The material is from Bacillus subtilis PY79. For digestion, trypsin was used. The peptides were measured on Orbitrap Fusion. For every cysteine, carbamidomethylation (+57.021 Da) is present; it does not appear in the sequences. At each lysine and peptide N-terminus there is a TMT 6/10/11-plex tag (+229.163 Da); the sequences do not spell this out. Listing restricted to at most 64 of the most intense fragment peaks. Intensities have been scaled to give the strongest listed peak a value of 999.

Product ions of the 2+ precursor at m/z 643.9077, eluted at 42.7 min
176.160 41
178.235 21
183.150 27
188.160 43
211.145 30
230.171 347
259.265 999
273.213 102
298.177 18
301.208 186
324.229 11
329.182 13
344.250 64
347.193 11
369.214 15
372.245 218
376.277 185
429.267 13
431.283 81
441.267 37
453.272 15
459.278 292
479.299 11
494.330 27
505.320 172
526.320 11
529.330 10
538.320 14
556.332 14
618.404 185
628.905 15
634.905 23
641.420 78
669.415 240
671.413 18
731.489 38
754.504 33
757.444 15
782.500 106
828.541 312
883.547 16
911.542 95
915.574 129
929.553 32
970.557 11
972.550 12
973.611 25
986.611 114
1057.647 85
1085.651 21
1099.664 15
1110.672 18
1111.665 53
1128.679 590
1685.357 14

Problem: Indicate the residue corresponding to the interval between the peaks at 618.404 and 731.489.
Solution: The spacing comes out at 113.085. That corresponds to leucine or isoleucine (L/I), residue mass 113.084.

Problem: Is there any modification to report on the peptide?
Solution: None.

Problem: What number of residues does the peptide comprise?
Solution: The peptide has 8 residues.

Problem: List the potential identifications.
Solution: AASPIIEK
Match probability: 99%
Other contenders: none found

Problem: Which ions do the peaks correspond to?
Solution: cleaved tag (230.17), y5 (828.54), b3 (459.28), b5 (669.42), b2 (372.25), b1 (301.21), y3 (618.40), y1 (376.28), y2 (505.32), y6 (915.57), y7 (986.61), b6 (782.50), a1 (273.21), b7 (911.54), a3 (431.28), a5 (641.42), a2 (344.25), y4 (731.49), b3-H2O (441.27), a6 (754.50), int(PI) (211.15), int(PI-CO) (183.15), precursor-H2O²⁺ (634.91), int(SPI) (298.18), a7 (883.55), int(ASPI) (369.21), int(PIIE) (453.27), b4-H2O (538.32), b4 (556.33), int(PII) (324.23)

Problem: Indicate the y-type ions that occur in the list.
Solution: y1, y2, y3, y4, y5, y6 and y7.

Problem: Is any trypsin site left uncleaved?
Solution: No missed cleavages.

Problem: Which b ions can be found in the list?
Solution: b1, b2, b3, b4, b5, b6 and b7.